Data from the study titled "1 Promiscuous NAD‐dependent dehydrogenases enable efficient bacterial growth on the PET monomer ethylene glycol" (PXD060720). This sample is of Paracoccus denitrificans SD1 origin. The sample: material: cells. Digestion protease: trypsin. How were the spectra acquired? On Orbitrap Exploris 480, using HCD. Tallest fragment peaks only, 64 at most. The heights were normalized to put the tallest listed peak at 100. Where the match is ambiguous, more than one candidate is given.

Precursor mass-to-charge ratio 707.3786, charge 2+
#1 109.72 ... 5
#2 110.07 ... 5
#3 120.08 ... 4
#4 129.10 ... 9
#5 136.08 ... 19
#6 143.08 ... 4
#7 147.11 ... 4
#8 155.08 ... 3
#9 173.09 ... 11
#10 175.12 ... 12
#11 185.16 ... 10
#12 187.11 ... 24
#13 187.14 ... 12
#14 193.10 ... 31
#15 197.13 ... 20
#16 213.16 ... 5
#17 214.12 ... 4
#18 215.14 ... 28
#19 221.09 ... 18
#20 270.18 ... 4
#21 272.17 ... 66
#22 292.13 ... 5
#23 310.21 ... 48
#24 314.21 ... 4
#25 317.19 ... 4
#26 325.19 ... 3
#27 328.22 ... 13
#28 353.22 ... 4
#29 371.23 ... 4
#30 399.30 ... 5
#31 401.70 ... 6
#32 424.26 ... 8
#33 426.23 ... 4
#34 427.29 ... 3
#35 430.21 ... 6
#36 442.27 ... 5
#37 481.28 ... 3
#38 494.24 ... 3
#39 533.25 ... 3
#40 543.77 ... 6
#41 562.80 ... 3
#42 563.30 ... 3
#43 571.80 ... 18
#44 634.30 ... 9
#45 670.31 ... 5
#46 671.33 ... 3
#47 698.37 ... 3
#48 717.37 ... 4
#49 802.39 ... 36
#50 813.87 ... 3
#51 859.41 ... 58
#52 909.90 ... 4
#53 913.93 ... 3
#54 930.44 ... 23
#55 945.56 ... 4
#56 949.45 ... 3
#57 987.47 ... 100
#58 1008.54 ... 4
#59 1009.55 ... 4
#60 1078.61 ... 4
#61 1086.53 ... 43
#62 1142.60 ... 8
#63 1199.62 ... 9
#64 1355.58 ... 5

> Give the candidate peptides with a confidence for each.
{"ITIVGAGPAGMEAAR": "99%"}

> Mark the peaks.
175.12 -> y1, 317.19 -> y3, 634.30 -> y6, 802.39 -> y8, 401.70 -> y8^2, 859.41 -> y9, 430.21 -> y9^2, 930.44 -> y10, 987.47 -> y11, 494.24 -> y11^2, 1086.53 -> y12, 543.77 -> y12^2, 1199.62 -> y13, 215.14 -> b2, 328.22 -> b3, 427.29 -> b4, 197.13 -> b2-H2O, 310.21 -> b3-H2O, 187.14 -> a2, 399.30 -> a4, 698.37 -> parent-H2O^2, 143.08 -> internal AA, 155.08 -> internal GP, 185.16 -> internal IV-CO, 213.16 -> internal IV, 270.18 -> internal IVG, 314.21 -> internal TIV, 371.23 -> internal TIVG